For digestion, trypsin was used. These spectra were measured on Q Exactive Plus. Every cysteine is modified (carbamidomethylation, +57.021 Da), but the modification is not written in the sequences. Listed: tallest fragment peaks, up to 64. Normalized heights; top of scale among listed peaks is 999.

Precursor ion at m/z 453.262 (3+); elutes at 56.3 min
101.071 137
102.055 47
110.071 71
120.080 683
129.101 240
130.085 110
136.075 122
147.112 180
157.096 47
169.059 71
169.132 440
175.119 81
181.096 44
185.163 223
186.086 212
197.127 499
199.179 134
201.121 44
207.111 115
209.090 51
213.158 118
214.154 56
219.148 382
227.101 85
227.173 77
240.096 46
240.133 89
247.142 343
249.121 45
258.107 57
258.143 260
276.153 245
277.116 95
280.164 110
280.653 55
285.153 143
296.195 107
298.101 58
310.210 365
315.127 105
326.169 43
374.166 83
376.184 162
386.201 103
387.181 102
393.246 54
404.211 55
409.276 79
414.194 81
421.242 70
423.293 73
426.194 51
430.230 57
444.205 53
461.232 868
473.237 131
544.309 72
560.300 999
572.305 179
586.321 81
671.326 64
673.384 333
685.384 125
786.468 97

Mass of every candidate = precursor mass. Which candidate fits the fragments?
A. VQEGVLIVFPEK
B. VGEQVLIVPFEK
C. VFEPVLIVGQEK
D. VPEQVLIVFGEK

Candidate C: VFEPVLIVGQEK. Matched fragment ions of the b and y series: 3 for A, 4 for B, 13 for C and 4 for D.

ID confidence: 0.99
Labelled peaks:
- 101.071: imm Q
- 102.055: imm E
- 120.080: imm F
- 129.101: y1-H2O
- 130.085: y1-NH3
- 147.112: y1
- 157.096: VG internal
- 169.132: PV-CO internal
- 185.163: VL-CO internal
- 186.086: GQ internal
- 197.127: PV internal
- 199.179: LI-CO internal
- 209.090: EP-H2O internal
- 213.158: VL internal
- 219.148: a2
- 227.101: EP internal
- 227.173: LI internal
- 240.096: QE-H2O internal
- 247.142: b2
- 249.121: FE-CO internal
- 258.107: QE internal
- 258.143: y2-H2O
- 276.153: y2
- 277.116: FE internal
- 280.653: y5(2+)
- 285.153: VGQ internal
- 310.210: PVL internal
- 315.127: GQE internal
- 326.169: EPV internal
- 374.166: FEP internal
- 376.184: b3
- 386.201: y3-H2O
- 387.181: y3-NH3
- 404.211: y3
- 414.194: VGQE internal
- 423.293: PVLI internal
- 444.205: y4-NH3
- 461.232: y4
- 473.237: b4
- 544.309: a5
- 560.300: y5
- 572.305: b5
- 673.384: y6
- 685.384: b6
- 786.468: y7